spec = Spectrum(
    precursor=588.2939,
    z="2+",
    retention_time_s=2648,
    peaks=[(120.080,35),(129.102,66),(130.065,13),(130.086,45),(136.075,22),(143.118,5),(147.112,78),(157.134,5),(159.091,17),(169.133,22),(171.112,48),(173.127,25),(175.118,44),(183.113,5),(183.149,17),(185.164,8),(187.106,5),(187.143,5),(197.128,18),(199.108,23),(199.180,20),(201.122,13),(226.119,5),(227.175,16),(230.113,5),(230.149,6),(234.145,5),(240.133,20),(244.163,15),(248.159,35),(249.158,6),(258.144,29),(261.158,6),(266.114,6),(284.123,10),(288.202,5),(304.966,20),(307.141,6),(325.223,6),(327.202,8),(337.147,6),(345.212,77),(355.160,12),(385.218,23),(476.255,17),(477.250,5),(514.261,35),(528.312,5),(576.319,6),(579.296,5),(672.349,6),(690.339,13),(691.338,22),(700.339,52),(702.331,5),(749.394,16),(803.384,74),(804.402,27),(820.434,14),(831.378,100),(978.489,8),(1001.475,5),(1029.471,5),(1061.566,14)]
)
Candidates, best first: {"RLDEWMPTK": "99%"}
Monoisotopic mass: 1174.5805 Da
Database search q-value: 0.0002
Source protein: Large ribosomal subunit protein mL39 (Mrpl39, Q9JKF7)
Position in protein: 185-193
Taxon: Mus musculus
Neutral mass: 1174.573 Da
Assignments: 147.11 y1; 248.16 y2; 345.21 y3; 476.26 y4; 385.22 b3; 514.26 b4; 700.34 b5; 831.38 b6; 1029.47 b8; 129.10 y1-H2O; 130.09 y1-NH3; 230.15 y2-H2O; 327.20 y3-H2O; 1001.48 y8-H2O; 672.35 a5; 803.38 a6; 579.30 precursor-H2O^2+; 159.09 immonium W

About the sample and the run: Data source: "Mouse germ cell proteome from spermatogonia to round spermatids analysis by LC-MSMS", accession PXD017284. Organism of origin: Mus musculus. Sample details: material: male germ cells; fraction: fraction 3. Protease for the digest: trypsin. The mass spectrometer used was Q Exactive HF, with HCD as the fragmentation method.